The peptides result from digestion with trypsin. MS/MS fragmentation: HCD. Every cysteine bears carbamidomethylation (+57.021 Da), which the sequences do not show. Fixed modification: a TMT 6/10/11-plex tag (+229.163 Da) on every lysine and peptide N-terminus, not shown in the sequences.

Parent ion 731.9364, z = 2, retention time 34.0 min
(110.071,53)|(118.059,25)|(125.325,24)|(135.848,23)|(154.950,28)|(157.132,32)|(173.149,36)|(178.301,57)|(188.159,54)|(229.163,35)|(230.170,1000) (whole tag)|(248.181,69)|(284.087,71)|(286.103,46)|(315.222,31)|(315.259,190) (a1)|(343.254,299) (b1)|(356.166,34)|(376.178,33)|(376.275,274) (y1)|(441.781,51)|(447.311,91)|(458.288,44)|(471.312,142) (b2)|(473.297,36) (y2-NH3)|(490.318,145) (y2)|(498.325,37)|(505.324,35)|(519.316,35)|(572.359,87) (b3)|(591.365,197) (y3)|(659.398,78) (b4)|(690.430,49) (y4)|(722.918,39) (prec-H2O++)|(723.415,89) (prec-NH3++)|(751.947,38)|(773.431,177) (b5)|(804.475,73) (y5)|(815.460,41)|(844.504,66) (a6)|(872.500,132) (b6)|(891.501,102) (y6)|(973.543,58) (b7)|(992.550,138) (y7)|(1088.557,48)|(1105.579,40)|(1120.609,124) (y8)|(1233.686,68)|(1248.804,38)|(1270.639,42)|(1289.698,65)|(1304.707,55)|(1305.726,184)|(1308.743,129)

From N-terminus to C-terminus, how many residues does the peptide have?
It contains 9 residues.

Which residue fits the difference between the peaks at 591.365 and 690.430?
That is a gap of 99.065, so it matches valine (V) (residue mass 99.068).

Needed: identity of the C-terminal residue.
Lysine [K].

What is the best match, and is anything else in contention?
IQTSNVTNK
Posterior probability: 99%